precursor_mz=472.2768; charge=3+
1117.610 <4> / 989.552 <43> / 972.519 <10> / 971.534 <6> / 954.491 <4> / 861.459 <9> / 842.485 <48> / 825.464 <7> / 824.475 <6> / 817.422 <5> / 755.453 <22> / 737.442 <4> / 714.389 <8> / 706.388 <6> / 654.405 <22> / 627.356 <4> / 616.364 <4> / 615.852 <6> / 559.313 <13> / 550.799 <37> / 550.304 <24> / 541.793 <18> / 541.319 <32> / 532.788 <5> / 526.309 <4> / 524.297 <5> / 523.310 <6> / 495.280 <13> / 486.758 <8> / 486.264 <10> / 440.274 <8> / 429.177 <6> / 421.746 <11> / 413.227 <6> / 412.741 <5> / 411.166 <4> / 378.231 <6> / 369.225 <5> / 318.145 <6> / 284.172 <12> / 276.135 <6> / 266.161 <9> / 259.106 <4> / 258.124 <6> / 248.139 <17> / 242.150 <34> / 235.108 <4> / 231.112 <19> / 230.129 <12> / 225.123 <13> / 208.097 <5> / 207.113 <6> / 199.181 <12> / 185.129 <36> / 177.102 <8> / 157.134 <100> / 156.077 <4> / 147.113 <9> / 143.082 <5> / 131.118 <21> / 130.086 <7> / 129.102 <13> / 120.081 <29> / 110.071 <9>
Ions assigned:
147.113 y1
284.172 y2
440.274 y3
541.319 y4
654.405 y5
755.453 y6
378.231 y6 2+
842.485 y7
421.746 y7 2+
989.552 y8
495.280 y8 2+
1117.610 y9
559.313 y9 2+
615.852 y10 2+
185.129 b2
129.102 y1-H2O
130.086 y1-NH3
266.161 y2-H2O
523.310 y4-H2O
524.297 y4-NH3
737.442 y6-H2O
369.225 y6-H2O 2+
824.475 y7-H2O
825.464 y7-NH3
412.741 y7-H2O 2+
971.534 y8-H2O
972.519 y8-NH3
550.304 y9-H2O 2+
550.799 y9-NH3 2+
157.134 a2
207.113 internal-FS-CO
235.108 internal-FS
242.150 internal-IQ
248.139 internal-QF-CO
276.135 internal-QF
110.071 H immonium
120.081 F immonium
What it could be:
#1 ALIQFSTLTRHK - confident, 99%
PTMs: none; Matched intensity: 75%; Cleavages seen: 10 of 11

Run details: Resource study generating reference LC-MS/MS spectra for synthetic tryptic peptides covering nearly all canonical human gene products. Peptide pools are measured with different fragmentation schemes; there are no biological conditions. Conditions of this sample: run type: standard. Tandem mass spectra were obtained by HCD. Material: synthetic peptides.